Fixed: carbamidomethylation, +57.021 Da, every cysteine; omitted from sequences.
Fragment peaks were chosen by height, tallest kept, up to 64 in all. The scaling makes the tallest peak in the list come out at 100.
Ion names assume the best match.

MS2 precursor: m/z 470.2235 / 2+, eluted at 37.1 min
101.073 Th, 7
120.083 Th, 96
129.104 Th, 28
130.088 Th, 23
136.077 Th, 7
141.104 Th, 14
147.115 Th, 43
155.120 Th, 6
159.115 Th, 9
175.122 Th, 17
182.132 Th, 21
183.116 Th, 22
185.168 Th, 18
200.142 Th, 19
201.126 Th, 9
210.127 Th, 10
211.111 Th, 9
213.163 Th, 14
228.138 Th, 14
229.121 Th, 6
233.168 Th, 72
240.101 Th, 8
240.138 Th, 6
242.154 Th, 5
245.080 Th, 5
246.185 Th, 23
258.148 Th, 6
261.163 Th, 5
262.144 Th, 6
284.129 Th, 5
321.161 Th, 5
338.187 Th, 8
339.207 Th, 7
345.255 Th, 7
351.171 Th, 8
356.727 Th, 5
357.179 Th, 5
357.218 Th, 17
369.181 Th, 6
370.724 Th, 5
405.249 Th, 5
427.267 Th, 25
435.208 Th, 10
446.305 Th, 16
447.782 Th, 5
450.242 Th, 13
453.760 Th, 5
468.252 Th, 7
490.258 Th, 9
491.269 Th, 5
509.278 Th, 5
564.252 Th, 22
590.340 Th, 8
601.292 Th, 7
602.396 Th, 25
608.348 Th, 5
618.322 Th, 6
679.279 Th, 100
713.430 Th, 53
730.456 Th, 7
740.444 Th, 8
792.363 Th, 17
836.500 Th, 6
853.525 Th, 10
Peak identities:
175.122 y1 +R
435.208 y3 +ME
564.252 y4 +E
679.279 y5 +D
792.363 y6 +I
261.163 b2 +FI
233.168 a2
120.083 immonium F
Potential peptides:
#1 FIDEMER, 0.99
Chemical formula: C40H62N10O14S
Monoisotopic mass: 938.4168 Da
Share of listed intensity explained: 34%
Bond coverage: 5 of 6
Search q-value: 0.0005
Precursor neutral mass: 938.432 Da
Residues the ladder does not order: M5-E6

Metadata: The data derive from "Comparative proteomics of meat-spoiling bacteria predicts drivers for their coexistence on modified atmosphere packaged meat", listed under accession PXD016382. Recorded for this sample: material: bacterial cells; medium: meat simulation medium; time: exponential growth phase. Proteins were subjected to digestion with trypsin. Data were collected with HCD fragmentation on Q Exactive HF-X.